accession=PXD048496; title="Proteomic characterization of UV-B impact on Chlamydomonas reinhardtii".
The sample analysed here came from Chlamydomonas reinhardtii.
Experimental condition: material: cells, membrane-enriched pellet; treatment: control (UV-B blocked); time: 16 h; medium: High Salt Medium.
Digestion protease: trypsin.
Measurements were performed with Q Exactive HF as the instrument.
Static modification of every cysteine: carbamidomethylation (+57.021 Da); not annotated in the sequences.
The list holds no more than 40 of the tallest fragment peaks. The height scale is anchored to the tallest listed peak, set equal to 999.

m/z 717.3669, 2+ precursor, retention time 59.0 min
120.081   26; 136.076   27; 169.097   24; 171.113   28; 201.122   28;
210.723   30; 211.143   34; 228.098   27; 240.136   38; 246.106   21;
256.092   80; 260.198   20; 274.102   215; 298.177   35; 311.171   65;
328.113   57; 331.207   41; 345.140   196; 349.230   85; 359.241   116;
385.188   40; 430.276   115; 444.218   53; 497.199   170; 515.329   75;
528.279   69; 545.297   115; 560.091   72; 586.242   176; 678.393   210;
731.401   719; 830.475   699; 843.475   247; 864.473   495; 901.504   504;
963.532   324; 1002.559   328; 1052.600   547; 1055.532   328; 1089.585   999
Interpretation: (fo)-SSAASTAVSVADAIR
Confidence: leaning
Fragment ions: 171.11: internal AV | 246.11: a3 | 256.09: b3-H2O | 274.10: b3 | 345.14: b4 | 359.24: y3 | 528.28: y5-NH3 | 545.30: y5 | 586.24: b7-H2O | 731.40: y7 | 830.48: y8 | 901.50: y9 | 1002.56: y10 | 1089.59: y11